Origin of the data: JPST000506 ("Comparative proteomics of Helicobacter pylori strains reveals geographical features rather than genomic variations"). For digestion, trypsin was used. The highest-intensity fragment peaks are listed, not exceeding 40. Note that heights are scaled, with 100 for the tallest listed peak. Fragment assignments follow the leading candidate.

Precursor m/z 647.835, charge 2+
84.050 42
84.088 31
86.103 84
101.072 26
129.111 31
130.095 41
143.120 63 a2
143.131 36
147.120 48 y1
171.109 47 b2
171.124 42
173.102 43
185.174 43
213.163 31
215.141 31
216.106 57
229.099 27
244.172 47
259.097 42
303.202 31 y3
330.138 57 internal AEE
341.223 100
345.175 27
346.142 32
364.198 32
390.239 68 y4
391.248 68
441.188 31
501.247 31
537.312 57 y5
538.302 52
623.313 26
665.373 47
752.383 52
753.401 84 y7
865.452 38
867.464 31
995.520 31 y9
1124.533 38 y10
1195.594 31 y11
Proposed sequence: VAEELSEFSGVK
ID confidence: 98%
Competing matches: n/a
PTMs: none
Molecular formula: C57H91N13O21
Explained intensity: 31%
Cleavages seen: 8 of 11
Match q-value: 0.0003
Stretches of unproven order: E4-L5, S6-E7, G10-V11